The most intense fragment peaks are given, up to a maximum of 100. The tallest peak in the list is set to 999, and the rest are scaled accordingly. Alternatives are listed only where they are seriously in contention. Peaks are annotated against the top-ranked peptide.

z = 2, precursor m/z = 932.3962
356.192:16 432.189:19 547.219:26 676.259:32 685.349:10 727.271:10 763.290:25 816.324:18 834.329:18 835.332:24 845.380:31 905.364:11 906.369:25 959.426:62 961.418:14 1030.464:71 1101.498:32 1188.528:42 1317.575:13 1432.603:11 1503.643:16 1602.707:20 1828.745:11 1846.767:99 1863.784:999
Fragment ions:
356.192  y3+
685.349  y5+
845.380  y6+
959.426  y7+
1030.464  y8+
1101.498  y9+
1188.528  y10+
1317.575  y11+
1432.603  y12+
1503.643  y13+
1602.707  y14+
432.189  b4+
547.219  b5+
676.259  b6+
763.290  b7+
834.329  b8+
905.364  b9+
816.324  b8-H2O+
1863.784  p+
Peptide matches: {"TC(+57.02)VADESAANC(+57.02)DK(+86.04)SLH": "very likely, 90%"}
Mods: carbamidomethylation on C2, carbamidomethylation on C11 and hydroxyisobutyrylation on K13 | Chemical formula: C73H118N22O31S2 | Theoretical neutral mass: 1862.7775 Da | Matched intensity: 89% | Bond coverage: 11 of 15 | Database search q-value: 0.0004 | Source protein: Albumin (Alb, P07724) | Residues: 76-91 | Observed mass: 1862.778 Da | Order not shown by the fragments: T1-C2, D12-K13, S14-H16

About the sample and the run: Taxon: Mus musculus. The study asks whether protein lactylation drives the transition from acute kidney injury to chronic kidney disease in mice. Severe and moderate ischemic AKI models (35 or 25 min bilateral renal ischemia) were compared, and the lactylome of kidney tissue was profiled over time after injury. Sample details: material: kidney. Proteins were subjected to digestion with trypsin. Measurements were performed with timsTOF Pro as the instrument. Peaks come from MaxQuant's processed lists, in which most multiply charged fragments are given as 1+.